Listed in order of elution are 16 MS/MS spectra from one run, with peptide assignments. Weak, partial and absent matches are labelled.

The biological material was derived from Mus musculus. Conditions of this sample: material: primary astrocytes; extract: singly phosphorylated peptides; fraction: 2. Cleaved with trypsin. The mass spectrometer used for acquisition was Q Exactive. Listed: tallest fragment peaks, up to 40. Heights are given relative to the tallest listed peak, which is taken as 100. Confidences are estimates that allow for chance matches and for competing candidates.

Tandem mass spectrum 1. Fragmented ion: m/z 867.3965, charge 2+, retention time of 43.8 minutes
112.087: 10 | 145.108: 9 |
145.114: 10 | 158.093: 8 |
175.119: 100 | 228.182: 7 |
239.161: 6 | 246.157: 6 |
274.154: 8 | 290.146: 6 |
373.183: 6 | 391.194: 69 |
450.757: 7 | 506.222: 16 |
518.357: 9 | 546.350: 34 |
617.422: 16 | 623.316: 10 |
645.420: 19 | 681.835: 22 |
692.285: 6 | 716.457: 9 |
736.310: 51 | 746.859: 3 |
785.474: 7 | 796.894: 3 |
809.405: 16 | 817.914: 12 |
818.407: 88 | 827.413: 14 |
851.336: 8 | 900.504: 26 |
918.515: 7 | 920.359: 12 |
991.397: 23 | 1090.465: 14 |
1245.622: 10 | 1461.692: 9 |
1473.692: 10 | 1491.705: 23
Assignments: y1 = 175.119 | y2 = 290.146 | y3 = 391.194 | y4 = 506.222 | y6 = 736.310 | y7 = 851.336 | b1 = 274.154 | b2 = 546.350 | b3 = 645.420 | b4 = 716.457 | y1-NH3 = 158.093 | y3-H2O = 373.183 | y8-H3PO4 = 920.359 | y9-H3PO4 = 991.397 | y10-H3PO4 = 1090.465 | y11-H3PO4^2+ = 681.835 | b5-H3PO4 = 785.474 | b6-H3PO4 = 900.504 | b6-H3PO4^2+ = 450.757 | b9-H3PO4 = 1245.622 | b9-H3PO4^2+ = 623.316 | b11-H3PO4 = 1461.692 | a1 = 246.157 | a2 = 518.357 | a3 = 617.422 | parent-H3PO4^2+ = 818.407 | immonium R-NH3 = 112.087 | cleaved tag = 145.108
Ranking:
- (itraq4)-EK(itraq4)VAS(ph)DTEDTDR, probability 99%
Monoisotopic mass: 1732.7760 Da
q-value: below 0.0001
Precursor neutral mass: 1732.778 Da

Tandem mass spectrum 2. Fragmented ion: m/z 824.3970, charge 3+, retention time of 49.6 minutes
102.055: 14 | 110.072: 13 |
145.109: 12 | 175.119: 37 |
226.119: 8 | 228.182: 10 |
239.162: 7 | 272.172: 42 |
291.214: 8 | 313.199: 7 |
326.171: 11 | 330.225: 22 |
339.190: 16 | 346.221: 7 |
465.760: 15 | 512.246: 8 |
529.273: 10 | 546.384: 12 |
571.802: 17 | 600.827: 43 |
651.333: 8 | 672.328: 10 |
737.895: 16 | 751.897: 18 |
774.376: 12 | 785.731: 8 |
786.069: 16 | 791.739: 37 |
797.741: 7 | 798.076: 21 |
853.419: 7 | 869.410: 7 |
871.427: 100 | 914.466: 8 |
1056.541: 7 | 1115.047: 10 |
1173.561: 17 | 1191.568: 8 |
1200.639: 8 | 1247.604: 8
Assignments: y1 = 175.119 | y4 = 529.273 | y7 = 774.376 | y8 = 871.427 | y10 = 1200.639 | y10^2+ = 600.827 | y4-NH3 = 512.246 | y8-H2O = 853.419 | b10-H3PO4 = 1173.561 | b12-H3PO4^2+ = 751.897 | parent-H3PO4^3+ = 791.739 | internal-PQ = 226.119 | internal-GK(itraq4) = 330.225 | immonium E = 102.055 | cleaved tag = 145.109
Ranking:
- (itraq4)-SRSGS(ph)SQELDGK(itraq4)PSASPQER, probability 25%
- (itraq4)-S(ph)RSGSSQELDGK(itraq4)PSASPQER, probability 25%
- (itraq4)-SRS(ph)GSSQELDGK(itraq4)PSASPQER, probability 20%
- (itraq4)-SRSGSS(ph)QELDGK(itraq4)PSASPQER, probability 20%
Too few site-determining ions to place the modification firmly.
Precursor neutral mass: 2470.169 Da

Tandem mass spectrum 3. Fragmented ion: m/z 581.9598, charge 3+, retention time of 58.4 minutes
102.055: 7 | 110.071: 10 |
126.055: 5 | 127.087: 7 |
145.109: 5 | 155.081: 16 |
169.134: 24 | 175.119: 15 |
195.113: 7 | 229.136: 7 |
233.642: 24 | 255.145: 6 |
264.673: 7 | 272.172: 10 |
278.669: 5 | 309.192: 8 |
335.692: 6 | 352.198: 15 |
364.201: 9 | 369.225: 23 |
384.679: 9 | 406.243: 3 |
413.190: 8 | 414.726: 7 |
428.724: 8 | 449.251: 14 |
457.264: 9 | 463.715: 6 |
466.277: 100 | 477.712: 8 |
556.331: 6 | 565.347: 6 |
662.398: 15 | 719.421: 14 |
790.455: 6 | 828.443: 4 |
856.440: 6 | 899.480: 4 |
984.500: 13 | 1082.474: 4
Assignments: y1 = 175.119 | y2 = 272.172 | y3 = 369.225 | y4 = 466.277 | y4^2+ = 233.642 | y5 = 565.347 | y6 = 662.398 | y7 = 719.421 | y8 = 790.455 | b5^2+ = 384.679 | b6^2+ = 413.190 | b7^2+ = 477.712 | b9 = 1082.474 | y2-NH3 = 255.145 | y3-NH3 = 352.198 | y4-NH3 = 449.251 | b3-H3PO4 = 457.264 | b3-H3PO4^2+ = 229.136 | b4-H3PO4 = 556.331 | b4-H3PO4^2+ = 278.669 | b5-H3PO4^2+ = 335.692 | b6-H3PO4^2+ = 364.201 | b7-H3PO4 = 856.440 | b7-H3PO4^2+ = 428.724 | b9-H3PO4 = 984.500 | internal-GP-CO = 127.087 | internal-GP = 155.081 | internal-PP = 195.113 | immonium E = 102.055 | cleaved tag = 145.109
Ranking:
- (itraq4)-RSS(ph)VNGEAGPVPPPR, probability 55%
- (itraq4)-RS(ph)SVNGEAGPVPPPR, probability 45%
Too few site-determining ions to place the modification firmly.
Precursor neutral mass: 1742.858 Da

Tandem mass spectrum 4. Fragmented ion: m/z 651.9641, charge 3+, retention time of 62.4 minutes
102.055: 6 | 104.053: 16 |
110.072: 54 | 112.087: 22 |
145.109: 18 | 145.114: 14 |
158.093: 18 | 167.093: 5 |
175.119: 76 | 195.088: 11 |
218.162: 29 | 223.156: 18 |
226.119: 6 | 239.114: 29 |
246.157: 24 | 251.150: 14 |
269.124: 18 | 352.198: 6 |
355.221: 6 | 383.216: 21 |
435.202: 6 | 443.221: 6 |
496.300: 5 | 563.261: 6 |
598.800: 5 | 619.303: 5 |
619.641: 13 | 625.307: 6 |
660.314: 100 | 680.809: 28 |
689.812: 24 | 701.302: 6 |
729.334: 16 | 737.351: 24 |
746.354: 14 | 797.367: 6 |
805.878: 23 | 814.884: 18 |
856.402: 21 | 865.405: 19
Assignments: y1 = 175.119 | y3 = 435.202 | y5 = 563.261 | y6 = 660.314 | b1 = 246.157 | b2 = 383.216 | b3 = 496.300 | y1-NH3 = 158.093 | y7-H3PO4 = 729.334 | y8-H3PO4^2+ = 443.221 | y13-H3PO4^2+ = 680.809 | y14-H3PO4^2+ = 737.351 | y15-H3PO4^2+ = 805.878 | b10-H3PO4^2+ = 598.800 | a1 = 218.162 | a2 = 355.221 | parent-H3PO4^3+ = 619.303 | internal-HL-CO = 223.156 | internal-PGA = 226.119 | internal-HL = 251.150 | immonium E = 102.055 | immonium M = 104.053 | immonium H = 110.072 | immonium R-NH3 = 112.087 | cleaved tag = 145.109
Ranking:
- (itraq4)-THLGTGMERS(ph)PGAMER, probability 98%
Monoisotopic mass: 1952.8720 Da
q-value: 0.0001
Precursor neutral mass: 1952.870 Da

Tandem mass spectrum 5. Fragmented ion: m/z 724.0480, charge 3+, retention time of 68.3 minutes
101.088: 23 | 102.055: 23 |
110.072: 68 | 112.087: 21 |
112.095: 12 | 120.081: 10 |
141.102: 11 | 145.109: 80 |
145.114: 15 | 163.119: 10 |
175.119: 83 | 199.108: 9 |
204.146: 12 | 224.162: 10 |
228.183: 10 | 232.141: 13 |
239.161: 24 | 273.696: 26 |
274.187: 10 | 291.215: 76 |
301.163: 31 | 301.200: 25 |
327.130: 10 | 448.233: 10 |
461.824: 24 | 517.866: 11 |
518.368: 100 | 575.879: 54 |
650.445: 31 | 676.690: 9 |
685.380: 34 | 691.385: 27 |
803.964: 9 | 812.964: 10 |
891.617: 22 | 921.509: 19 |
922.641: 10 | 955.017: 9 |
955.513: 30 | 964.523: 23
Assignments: y1 = 291.215 | y3 = 650.445 | y4 = 922.641 | y4^2+ = 461.824 | y5^2+ = 518.368 | y6^2+ = 575.879 | y11^2+ = 812.964 | b1 = 232.141 | y1-NH3 = 274.187 | y2-NH3^2+ = 273.696 | y11-H2O^2+ = 803.964 | b2-H3PO4 = 301.163 | b3-H3PO4 = 448.233 | a1 = 204.146 | parent-H3PO4^3+ = 691.385 | immonium F = 120.081 | cleaved tag = 145.109
Ranking:
- (itraq4)-SS(ph)FSNSADDIK(itraq4)SK(itraq4)K(itraq4), probability 80%
- (itraq4)-SSFS(ph)NSADDIK(itraq4)SK(itraq4)K(itraq4), probability 10%
Too few site-determining ions to place the modification firmly.
Precursor neutral mass: 2169.122 Da

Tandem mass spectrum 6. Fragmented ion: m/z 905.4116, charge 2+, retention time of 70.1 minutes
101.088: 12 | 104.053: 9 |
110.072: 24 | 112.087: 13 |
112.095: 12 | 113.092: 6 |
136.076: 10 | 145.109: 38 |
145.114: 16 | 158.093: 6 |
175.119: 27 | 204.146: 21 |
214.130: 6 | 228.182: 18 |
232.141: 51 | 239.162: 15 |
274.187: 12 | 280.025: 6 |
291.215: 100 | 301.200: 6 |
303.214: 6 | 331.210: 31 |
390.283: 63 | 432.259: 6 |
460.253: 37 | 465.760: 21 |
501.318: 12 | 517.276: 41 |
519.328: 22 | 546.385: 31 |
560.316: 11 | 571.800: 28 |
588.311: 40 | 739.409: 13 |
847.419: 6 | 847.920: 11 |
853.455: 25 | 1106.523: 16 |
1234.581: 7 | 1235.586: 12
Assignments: y1 = 291.215 | y2 = 390.283 | y3 = 519.328 | y5 = 739.409 | y6 = 853.455 | b1 = 232.141 | b2 = 331.210 | b3 = 460.253 | b4 = 517.276 | b5 = 588.311 | y1-NH3 = 274.187 | y3-H2O = 501.318 | a1 = 204.146 | a2 = 303.214 | a3 = 432.259 | a5 = 560.316 | immonium Y = 136.076 | cleaved tag = 145.109
Ranking:
- (itraq4)-SVEGASS(ph)DNGYEVK(itraq4), probability 55%
- (itraq4)-SVEGAS(ph)SDNGYEVK(itraq4), probability 40%
Too few site-determining ions to place the modification firmly.
Precursor neutral mass: 1808.809 Da

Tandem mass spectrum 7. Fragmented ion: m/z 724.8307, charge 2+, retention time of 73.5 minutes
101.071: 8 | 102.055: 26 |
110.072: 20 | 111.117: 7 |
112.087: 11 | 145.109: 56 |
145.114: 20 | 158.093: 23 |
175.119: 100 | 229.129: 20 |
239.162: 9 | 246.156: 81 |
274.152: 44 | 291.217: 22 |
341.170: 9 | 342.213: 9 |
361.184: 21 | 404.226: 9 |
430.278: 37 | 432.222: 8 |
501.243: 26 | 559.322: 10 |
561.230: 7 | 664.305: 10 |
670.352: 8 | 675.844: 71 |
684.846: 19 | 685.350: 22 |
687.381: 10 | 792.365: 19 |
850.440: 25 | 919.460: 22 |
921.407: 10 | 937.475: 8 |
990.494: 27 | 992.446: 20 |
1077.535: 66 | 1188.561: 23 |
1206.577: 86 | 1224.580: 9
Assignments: y1 = 175.119 | y2 = 246.156 | y4 = 430.278 | y5 = 559.322 | y6 = 687.381 | y7 = 850.440 | b1 = 274.152 | b2 = 361.184 | b3 = 432.222 | y1-NH3 = 158.093 | y2-NH3 = 229.129 | y3-NH3 = 342.213 | y6-NH3 = 670.352 | y8-H3PO4 = 919.460 | y9-H3PO4 = 990.494 | y10-H3PO4 = 1077.535 | b4-H3PO4 = 501.243 | b5-H3PO4 = 664.305 | b6-H3PO4 = 792.365 | b7-H3PO4 = 921.407 | b8-H3PO4 = 992.446 | a3 = 404.226 | parent-H3PO4^2+ = 675.844 | immonium Q = 101.071 | immonium E = 102.055 | immonium R-NH3 = 112.087 | cleaved tag = 145.109
Ranking:
- (itraq4)-ESAS(ph)YQEALAR, probability 99%
Monoisotopic mass: 1447.6466 Da
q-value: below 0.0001
Precursor neutral mass: 1447.647 Da

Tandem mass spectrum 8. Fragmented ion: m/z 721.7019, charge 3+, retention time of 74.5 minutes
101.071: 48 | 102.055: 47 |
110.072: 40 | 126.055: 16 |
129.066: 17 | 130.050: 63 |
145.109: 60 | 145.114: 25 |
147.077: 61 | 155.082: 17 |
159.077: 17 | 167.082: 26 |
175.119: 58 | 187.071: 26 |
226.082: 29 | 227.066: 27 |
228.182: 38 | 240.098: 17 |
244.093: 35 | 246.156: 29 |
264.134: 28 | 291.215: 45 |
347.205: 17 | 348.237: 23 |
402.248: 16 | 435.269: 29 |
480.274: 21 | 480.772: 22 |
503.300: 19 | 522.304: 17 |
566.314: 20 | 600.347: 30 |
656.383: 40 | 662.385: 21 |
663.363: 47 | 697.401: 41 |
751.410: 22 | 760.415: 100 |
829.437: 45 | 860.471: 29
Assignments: y1 = 175.119 | b5 = 751.410 | y10-H3PO4^2+ = 600.347 | immonium E = 102.055 | cleaved tag = 145.109
Ranking:
- (itraq4)-VIRS(ph)ADVS(ph)PTTEGVK(itraq4)R, probability 35%
- (itraq4)-VIRS(ph)ADVSPTT(ph)EGVK(itraq4)R, probability 10%
- (itraq4)-VIRS(ph)ADVSPT(ph)TEGVK(itraq4)R, probability 10%
Too few site-determining ions to place the modification firmly.
Precursor neutral mass: 2162.084 Da

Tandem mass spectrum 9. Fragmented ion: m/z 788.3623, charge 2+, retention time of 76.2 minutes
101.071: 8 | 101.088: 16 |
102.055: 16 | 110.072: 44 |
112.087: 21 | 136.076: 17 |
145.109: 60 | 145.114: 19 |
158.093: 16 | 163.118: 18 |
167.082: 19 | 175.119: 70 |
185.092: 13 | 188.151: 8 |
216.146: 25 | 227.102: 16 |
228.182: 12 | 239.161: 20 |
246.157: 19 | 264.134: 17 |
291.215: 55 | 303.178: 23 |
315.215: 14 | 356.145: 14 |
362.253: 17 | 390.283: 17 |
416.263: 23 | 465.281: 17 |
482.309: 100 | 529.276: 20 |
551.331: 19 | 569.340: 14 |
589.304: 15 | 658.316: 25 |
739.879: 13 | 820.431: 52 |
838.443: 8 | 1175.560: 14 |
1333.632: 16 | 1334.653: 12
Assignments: y1 = 175.119 | y4 = 482.309 | b1 = 216.146 | b2 = 303.178 | b4 = 529.276 | b5 = 658.316 | y1-NH3 = 158.093 | y4-NH3 = 465.281 | y5-H3PO4 = 551.331 | y8-H3PO4 = 820.431 | y11-H3PO4 = 1175.560 | a1 = 188.151 | internal-SP-H2O = 167.082 | internal-SP = 185.092 | internal-PE = 227.102 | internal-PEE = 356.145 | immonium E = 102.055 | immonium R-NH3 = 112.087 | cleaved tag = 145.109
Ranking:
- (itraq4)-ASPEEPGDS(ph)PPLR, probability 99%
Monoisotopic mass: 1574.7100 Da
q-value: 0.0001
Precursor neutral mass: 1574.710 Da

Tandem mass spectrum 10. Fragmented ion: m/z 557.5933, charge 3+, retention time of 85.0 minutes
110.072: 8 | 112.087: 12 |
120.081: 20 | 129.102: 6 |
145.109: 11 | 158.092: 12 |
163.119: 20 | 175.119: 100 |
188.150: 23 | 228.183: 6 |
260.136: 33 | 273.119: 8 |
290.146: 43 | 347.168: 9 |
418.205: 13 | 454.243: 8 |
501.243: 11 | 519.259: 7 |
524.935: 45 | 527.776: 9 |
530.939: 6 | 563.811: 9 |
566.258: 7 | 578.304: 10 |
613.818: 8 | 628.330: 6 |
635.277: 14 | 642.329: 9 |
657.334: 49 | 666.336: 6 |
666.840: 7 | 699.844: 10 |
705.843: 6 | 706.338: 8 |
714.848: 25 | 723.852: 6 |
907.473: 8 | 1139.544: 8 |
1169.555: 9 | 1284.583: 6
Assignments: y1 = 175.119 | y7 = 907.473 | y7^2+ = 454.243 | y8^2+ = 527.776 | y1-NH3 = 158.092 | y8-NH3^2+ = 519.259 | immonium R-NH3 = 112.087 | immonium F = 120.081
Ranking:
- (ac)-C(cam)LGEDFM(ox)TRLSQR, probability 90%
Monoisotopic mass: 1669.7552 Da
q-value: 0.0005
Precursor neutral mass: 1669.758 Da

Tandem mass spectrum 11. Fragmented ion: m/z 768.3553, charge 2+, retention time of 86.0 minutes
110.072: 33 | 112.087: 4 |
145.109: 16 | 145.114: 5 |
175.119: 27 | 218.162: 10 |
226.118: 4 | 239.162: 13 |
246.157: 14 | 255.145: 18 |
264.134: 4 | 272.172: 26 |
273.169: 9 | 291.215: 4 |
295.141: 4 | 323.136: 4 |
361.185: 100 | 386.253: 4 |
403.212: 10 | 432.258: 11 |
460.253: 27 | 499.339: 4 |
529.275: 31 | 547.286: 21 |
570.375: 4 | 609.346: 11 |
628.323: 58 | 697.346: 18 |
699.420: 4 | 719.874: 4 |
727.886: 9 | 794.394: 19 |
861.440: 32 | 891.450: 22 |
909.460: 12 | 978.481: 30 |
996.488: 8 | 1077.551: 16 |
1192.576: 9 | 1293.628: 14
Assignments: y1 = 175.119 | y2 = 272.172 | y3 = 403.212 | y5 = 628.323 | b1 = 246.157 | b2 = 361.185 | b3 = 460.253 | b4 = 547.286 | y2-NH3 = 255.145 | y6-H3PO4 = 697.346 | y7-H3PO4 = 794.394 | y8-H3PO4 = 891.450 | y9-H3PO4 = 978.481 | y10-H3PO4 = 1077.551 | y11-H3PO4 = 1192.576 | b4-H2O = 529.275 | a1 = 218.162 | a3 = 432.258 | internal-PQ = 226.118 | immonium R-NH3 = 112.087 | cleaved tag = 145.109
Ranking:
- (itraq4)-TDVSPPS(ph)PQMPR, probability 99%
Monoisotopic mass: 1534.6973 Da
Precursor neutral mass: 1534.696 Da

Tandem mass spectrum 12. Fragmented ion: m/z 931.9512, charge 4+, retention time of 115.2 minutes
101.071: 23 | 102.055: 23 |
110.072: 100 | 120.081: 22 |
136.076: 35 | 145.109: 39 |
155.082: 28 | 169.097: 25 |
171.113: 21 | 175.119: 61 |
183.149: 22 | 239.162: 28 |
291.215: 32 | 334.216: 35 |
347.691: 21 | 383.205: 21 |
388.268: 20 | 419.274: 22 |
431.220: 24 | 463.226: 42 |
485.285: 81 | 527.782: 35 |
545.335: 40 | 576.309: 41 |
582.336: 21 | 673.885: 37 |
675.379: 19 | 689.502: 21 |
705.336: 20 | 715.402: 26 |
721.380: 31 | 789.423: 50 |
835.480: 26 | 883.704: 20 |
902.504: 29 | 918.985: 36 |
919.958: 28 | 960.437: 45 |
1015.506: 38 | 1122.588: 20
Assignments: y1 = 175.119 | y4 = 463.226 | y5 = 576.309 | y6 = 675.379 | y7 = 789.423 | y8 = 902.504 | y10 = 1122.588 | b2 = 689.502 | b6^2+ = 545.335 | b8^2+ = 673.885 | b9-H3PO4^2+ = 715.402 | immonium Q = 101.071 | immonium E = 102.055 | immonium Y = 136.076 | cleaved tag = 145.109
Ranking:
- (itraq4)-K(itraq4)K(itraq4)PSTDEQT(ph)SSAEEDVPTC(cam)GYLNVLSNSR, probability 30%
- (itraq4)-K(itraq4)K(itraq4)PSTDEQTS(ph)SAEEDVPTC(cam)GYLNVLSNSR, probability 20%
- (itraq4)-K(itraq4)K(itraq4)PSTDEQTSS(ph)AEEDVPTC(cam)GYLNVLSNSR, probability 20%
- (itraq4)-K(itraq4)K(itraq4)PSTDEQTSSAEEDVPT(ph)C(cam)GYLNVLSNSR, probability 15%
Too few site-determining ions to place the modification firmly.
Precursor neutral mass: 3723.776 Da

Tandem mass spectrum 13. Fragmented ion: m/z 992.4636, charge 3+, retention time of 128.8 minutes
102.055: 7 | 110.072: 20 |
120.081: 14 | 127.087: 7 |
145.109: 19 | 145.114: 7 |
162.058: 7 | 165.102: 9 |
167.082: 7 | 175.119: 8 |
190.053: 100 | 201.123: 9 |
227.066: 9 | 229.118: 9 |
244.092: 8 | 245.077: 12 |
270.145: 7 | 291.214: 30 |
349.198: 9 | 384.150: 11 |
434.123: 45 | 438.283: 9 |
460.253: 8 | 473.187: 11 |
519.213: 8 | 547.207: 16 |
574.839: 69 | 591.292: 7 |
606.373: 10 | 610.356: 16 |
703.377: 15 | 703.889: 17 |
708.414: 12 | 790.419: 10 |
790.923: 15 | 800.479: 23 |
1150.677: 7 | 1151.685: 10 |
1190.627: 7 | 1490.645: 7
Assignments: y1 = 291.214 | y2 = 438.283 | y4 = 606.373 | y6 = 800.479 | y9 = 1150.677 | y10-H3PO4^2+ = 610.356 | y14-H3PO4^2+ = 790.419 | immonium E = 102.055 | immonium F = 120.081 | cleaved tag = 145.109 | y14-H3PO4^2+ isotope = 790.923 | y9 isotope = 1151.685
Ranking:
- (itraq4)-EDIDQS(ph)SLVSSSADS(ph)PPRPPPAFK(itraq4), probability 55%
- (itraq4)-EDIDQSS(ph)LVSSSADS(ph)PPRPPPAFK(itraq4), probability 30%
Too few site-determining ions to place the modification firmly.
Precursor neutral mass: 2974.369 Da

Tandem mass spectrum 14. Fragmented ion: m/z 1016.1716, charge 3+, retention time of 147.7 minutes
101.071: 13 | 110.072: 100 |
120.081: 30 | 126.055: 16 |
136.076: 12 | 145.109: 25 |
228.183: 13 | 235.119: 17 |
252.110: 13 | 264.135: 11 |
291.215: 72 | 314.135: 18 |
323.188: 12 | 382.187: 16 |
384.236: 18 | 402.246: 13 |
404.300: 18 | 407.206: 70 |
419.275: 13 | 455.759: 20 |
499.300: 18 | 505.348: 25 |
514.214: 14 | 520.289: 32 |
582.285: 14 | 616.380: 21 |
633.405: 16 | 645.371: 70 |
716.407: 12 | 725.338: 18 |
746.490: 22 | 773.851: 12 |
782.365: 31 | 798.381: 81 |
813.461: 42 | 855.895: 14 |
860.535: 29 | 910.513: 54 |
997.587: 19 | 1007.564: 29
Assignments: y1 = 291.215 | y2 = 404.300 | y3 = 505.348 | y4 = 633.405 | y5 = 746.490 | y6 = 860.535 | y7 = 997.587 | y7^2+ = 499.300 | y4-NH3 = 616.380 | b12-H3PO4^2+ = 725.338 | b13-H3PO4^2+ = 782.365 | b14-H3PO4^2+ = 855.895 | internal-HN = 252.110 | immonium Q = 101.071 | immonium H = 110.072 | immonium F = 120.081 | cleaved tag = 145.109
Ranking:
- (itraq4)-SDS(ph)RFSEVQGTENFIQHNLQTLK(itraq4), probability 35%
- (itraq4)-SDSRFS(ph)EVQGTENFIQHNLQTLK(itraq4), probability 30%
- (itraq4)-S(ph)DSRFSEVQGTENFIQHNLQTLK(itraq4), probability 30%
- (itraq4)-SDSRFSEVQGT(ph)ENFIQHNLQTLK(itraq4), probability 5%
Too few site-determining ions to place the modification firmly.
Precursor neutral mass: 3045.493 Da

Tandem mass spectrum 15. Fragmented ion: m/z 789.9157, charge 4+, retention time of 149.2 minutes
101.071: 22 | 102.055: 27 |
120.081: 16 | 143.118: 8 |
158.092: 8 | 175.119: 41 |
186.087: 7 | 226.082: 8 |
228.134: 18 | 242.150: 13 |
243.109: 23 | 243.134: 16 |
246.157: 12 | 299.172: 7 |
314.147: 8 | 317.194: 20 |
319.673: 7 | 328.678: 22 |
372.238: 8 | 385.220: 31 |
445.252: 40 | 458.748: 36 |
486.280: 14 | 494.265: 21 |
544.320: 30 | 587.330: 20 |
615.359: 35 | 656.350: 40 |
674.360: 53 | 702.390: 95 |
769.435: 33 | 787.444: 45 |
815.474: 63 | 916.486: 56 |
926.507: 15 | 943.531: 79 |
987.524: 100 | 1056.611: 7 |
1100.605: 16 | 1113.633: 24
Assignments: y1 = 175.119 | y2 = 246.157 | y3 = 317.194 | y4 = 445.252 | y5 = 544.320 | y6 = 615.359 | y7 = 702.390 | y8 = 815.474 | y9 = 943.531 | y10 = 1056.611 | y11 = 1113.633 | b2 = 372.238 | b3 = 486.280 | b4 = 587.330 | b5 = 674.360 | b6 = 787.444 | b7 = 916.486 | b8 = 987.524 | b9 = 1100.605 | y1-NH3 = 158.092 | y9-NH3 = 926.507 | b5-H2O = 656.350 | b6-H2O = 769.435 | internal-NA = 186.087 | internal-VQ = 228.134 | internal-IQ = 242.150 | internal-QN = 243.109 | internal-LE = 243.134 | internal-QGI = 299.172 | internal-QNA = 314.147 | immonium Q = 101.071 | immonium E = 102.055
Ranking:
- (itraq4)-VQNTSLEAIVQNASSDNQGIQLSAVQAAR, probability 99%
Monoisotopic mass: 3155.6293 Da
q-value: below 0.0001
Precursor neutral mass: 3155.634 Da

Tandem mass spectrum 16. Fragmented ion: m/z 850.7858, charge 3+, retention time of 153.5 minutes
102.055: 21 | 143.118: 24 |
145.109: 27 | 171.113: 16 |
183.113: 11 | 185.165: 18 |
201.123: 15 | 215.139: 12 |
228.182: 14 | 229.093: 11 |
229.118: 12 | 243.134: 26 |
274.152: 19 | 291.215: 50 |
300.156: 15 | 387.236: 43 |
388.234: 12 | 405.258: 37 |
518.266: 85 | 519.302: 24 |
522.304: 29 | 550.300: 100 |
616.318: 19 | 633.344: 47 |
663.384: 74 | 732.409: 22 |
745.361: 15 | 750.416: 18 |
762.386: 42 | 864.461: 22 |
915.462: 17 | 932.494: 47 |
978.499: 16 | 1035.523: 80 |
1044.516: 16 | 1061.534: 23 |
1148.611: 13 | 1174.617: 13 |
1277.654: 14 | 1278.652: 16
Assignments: y1 = 291.215 | y2 = 405.258 | y3 = 519.302 | y4 = 633.344 | y5 = 762.386 | y7 = 932.494 | y8 = 1061.534 | y9 = 1174.617 | b1 = 274.152 | b2 = 387.236 | b3 = 550.300 | b4 = 663.384 | b5 = 750.416 | b6 = 864.461 | b7 = 978.499 | b8 = 1035.523 | b9 = 1148.611 | b10 = 1277.654 | y2-NH3 = 388.234 | y4-NH3 = 616.318 | y5-NH3 = 745.361 | y7-NH3 = 915.462 | y8-NH3 = 1044.516 | b5-H2O = 732.409 | a3 = 522.304 | internal-GI-CO = 143.118 | internal-GI = 171.113 | internal-LS-H2O = 183.113 | internal-LS = 201.123 | internal-IE-CO = 215.139 | internal-NN = 229.093 | internal-EV = 229.118 | internal-IE = 243.134 | internal-GIE = 300.156 | immonium E = 102.055 | cleaved tag = 145.109 | b10 isotope = 1278.652
Ranking:
- (itraq4)-ELYLSNNGIEVIEGLENNNK(itraq4), probability 99%
Monoisotopic mass: 2549.3217 Da
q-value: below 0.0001
Precursor neutral mass: 2549.336 Da